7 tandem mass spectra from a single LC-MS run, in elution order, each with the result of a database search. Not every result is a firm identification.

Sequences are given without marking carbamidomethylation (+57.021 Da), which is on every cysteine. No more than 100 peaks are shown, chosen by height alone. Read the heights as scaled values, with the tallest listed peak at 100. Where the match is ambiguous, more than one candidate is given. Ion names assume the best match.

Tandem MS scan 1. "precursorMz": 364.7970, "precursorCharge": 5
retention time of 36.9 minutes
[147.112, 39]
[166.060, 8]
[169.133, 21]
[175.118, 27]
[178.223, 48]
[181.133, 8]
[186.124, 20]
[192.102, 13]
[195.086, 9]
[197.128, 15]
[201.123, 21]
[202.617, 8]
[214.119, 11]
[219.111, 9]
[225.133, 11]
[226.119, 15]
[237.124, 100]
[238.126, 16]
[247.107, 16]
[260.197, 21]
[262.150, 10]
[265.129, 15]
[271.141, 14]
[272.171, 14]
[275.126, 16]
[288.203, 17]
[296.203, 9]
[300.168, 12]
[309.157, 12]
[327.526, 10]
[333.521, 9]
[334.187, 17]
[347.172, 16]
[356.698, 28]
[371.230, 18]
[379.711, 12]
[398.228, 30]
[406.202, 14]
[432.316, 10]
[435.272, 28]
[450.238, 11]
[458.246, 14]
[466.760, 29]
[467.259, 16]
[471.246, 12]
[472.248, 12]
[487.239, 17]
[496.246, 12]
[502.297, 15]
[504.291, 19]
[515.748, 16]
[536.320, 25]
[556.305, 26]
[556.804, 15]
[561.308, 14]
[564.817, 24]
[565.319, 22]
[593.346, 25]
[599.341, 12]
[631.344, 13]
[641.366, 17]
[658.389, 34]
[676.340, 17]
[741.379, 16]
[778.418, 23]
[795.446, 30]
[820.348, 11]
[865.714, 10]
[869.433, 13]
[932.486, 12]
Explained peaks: 147.112 [y1], 260.197 [y2], 502.297 [y4], 658.389 [y6], 795.446 [y7], 398.228 [y7^2], 466.760 [y8^2], 564.817 [y10^2], 371.230 [y3-NH3], 641.366 [y6-NH3], 778.418 [y7-NH3], 458.246 [y8-NH3^2], 556.305 [y10-NH3^2], 271.141 [internal GVN], 334.187 [internal PVH], 471.246 [internal PVHH], 467.259 [y8^2+i], 556.804 [y10-NH3^2+i], 565.319 [y10^2+i]
Best candidate: GATYGK(gg)PVHHGVNQLK
Confidence: fairly high
Molecular formula: C80H126N26O23
Protein: Large ribosomal subunit protein eL15 (RPL15, P61313)

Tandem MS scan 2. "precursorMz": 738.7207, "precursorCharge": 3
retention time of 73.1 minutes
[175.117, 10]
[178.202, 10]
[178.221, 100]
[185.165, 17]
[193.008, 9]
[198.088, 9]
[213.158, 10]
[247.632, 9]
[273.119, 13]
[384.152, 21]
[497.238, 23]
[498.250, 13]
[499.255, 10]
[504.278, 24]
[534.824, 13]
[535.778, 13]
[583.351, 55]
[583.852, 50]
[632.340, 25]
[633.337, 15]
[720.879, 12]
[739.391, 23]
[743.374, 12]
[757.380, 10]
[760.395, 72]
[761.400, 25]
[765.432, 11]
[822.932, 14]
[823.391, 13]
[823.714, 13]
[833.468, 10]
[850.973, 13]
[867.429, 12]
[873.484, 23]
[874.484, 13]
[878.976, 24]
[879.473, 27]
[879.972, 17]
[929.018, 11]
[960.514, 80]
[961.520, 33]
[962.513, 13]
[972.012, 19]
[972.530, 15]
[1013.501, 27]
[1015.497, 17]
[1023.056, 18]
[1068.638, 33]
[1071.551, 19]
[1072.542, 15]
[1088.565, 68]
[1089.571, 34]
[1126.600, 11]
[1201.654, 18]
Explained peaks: 175.117 [y1], 504.278 [y4], 632.340 [y5], 760.395 [y6], 873.484 [y7], 960.514 [y8], 1088.565 [y9], 1201.654 [y10], 757.380 [b6], 1013.501 [b8], 1126.600 [b9], 743.374 [y6-NH3], 1071.551 [y9-NH3], 535.778 [y9-H2O^2], 720.879 [y12-NH3^2], 384.152 [b4-H2O], 497.238 [b5-H2O], 867.429 [b7-H2O], 498.250 [b8-H2O^2], 273.119 [internal GSQ], 761.400 [y6+i], 874.484 [y7+i], 961.520 [y8+i], 1089.571 [y9+i]
Best candidate: EGSQLK(gg)QQIQSIQQSIER
Confidence: high
Molecular formula: C91H156N30O34
Protein: NHP2-like protein 1 (SNU13, P55769)

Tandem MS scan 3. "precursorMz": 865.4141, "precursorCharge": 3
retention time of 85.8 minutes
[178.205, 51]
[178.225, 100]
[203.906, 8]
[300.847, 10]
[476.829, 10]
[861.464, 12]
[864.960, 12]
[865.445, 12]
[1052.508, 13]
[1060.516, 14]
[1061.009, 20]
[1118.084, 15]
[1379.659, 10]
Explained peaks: 1379.659 [y10], 1060.516 [y17^2], 1061.009 [y17^2+i]
Best candidate: IDM(ox)VPELLSSNLCSLK(gg)CDVDR
Confidence: low

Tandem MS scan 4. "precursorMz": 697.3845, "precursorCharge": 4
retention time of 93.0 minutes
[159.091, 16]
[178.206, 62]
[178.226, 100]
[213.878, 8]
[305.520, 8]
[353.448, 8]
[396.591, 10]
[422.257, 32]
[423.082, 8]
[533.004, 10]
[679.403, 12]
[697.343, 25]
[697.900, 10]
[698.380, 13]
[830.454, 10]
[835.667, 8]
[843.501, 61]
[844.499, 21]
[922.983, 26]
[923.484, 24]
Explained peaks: 843.501 [y7], 422.257 [y7^2], 679.403 [b10^2], 922.983 [b14^2], 159.091 [imm. W], 844.499 [y7+i], 923.484 [b14^2+i]
Best candidate: DKFLKEQIK(gg)LDEGWVPLEIMIK
Confidence: very low
Also possible: DK(gg)FLKEQIKLDEGWVPLEIMIK - very low; DKFLK(gg)EQIKLDEGWVPLEIMIK - very low
These differ only in where the modification sits.

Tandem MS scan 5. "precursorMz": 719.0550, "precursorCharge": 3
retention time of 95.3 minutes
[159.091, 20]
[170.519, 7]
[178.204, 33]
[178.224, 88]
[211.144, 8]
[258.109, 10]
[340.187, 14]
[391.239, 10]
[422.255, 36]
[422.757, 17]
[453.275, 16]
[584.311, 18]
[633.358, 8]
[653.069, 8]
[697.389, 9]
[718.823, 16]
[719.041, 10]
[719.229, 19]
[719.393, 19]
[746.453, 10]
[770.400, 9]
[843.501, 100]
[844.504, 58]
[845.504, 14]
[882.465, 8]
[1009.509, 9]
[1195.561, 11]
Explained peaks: 391.239 [y3], 633.358 [y5], 746.453 [y6], 843.501 [y7], 422.255 [y7^2], 258.109 [b2], 1009.509 [b8-H2O], 1195.561 [b9-H2O], 211.144 [internal PL], 340.187 [internal PLE], 453.275 [internal PLEI], 584.311 [internal PLEIM], 159.091 [imm. W], 422.757 [y7^2+i], 844.504 [y7+i], 845.504 [y7+2i]
Best candidate: EQIK(gg)LDEGWVPLEIMIK
Confidence: fairly high
Molecular formula: C98H159N23O29S
Protein: Lupus La protein (SSB, P05455)

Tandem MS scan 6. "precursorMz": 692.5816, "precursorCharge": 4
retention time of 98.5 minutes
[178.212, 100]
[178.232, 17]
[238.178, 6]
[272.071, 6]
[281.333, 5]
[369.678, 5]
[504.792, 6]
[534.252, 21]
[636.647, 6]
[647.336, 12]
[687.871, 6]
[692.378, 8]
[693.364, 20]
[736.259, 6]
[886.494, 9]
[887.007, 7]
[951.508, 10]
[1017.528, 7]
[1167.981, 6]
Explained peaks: 534.252 [y6], 647.336 [y7], 886.494 [y16^2], 736.259 [b7], 272.071 [b2-NH3]
Best candidate: QCSDSSAMESLTK(gg)HLFAILGGSEGK
Confidence: low

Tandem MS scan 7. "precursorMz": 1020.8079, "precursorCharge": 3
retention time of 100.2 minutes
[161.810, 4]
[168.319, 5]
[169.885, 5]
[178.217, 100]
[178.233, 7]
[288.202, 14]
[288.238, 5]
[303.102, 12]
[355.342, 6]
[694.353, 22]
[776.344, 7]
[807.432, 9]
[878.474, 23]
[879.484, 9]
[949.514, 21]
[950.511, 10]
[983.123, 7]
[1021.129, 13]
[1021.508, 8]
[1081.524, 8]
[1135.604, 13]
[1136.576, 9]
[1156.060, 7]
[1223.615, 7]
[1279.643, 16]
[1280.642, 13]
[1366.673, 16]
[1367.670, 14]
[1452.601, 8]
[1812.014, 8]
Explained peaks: 288.202 [y2], 694.353 [y5], 807.432 [y6], 878.474 [y7], 949.514 [y8], 1279.643 [y11], 1366.673 [y12], 303.102 [b2], 1452.601 [b11], 879.484 [y7+i], 950.511 [y8+i], 1280.642 [y11+i], 1367.670 [y12+i]
Best candidate: (ac)-MEMEKEFEQIDK(gg)SGSWAAIYQDIR
Confidence: medium
Also possible: (ac)-MEMEK(gg)EFEQIDKSGSWAAIYQDIR - very low
These differ only in where the modification sits.
Protein: Tyrosine-protein phosphatase non-receptor type 1 (PTPN1, P18031)

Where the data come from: The sample was taken from Homo sapiens. Cleavage enzyme: trypsin. Which instrument and fragmentation? Orbitrap Fusion Lumos and HCD.